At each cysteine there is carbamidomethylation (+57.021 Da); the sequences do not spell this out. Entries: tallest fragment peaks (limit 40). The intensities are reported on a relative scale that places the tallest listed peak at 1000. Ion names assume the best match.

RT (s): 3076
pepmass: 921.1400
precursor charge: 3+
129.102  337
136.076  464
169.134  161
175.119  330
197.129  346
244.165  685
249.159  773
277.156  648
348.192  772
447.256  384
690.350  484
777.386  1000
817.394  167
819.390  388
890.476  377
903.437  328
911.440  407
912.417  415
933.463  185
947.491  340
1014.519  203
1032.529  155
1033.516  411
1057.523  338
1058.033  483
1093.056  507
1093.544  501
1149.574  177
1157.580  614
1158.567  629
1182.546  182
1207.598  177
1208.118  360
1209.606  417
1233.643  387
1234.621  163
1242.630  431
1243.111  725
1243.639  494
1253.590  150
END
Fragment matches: 175.119 = y1+ +R | 819.390 = y7+ | 947.491 = y8+ +K | 1057.523 = y19++ | 1093.056 = y20++ +A | 1157.580 = y21++ +E | 1242.630 = y23++ +AV | 277.156 = b2+ +IY | 348.192 = b3+ +A | 447.256 = b4+ +V | 249.159 = a2+ | 136.076 = immonium Y | 1058.033 = y19++ isotope
Top hit: IYAVEASTMAQHAEVLVKSNNLTDR via the M+1 peak [good]
Cleavages seen: 8 of 24; Protein: Histone-arginine methyltransferase CARM1 (CARM1, Q86X55); Residues: 210-234; Precursor neutral mass: 2760.398 Da (M+1 peak); Order taken from the database: I1-Y2, S7-V17, S19-D24

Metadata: The sample originates from Homo sapiens. Protein cleavage by trypsin. Fragmentation | HCD.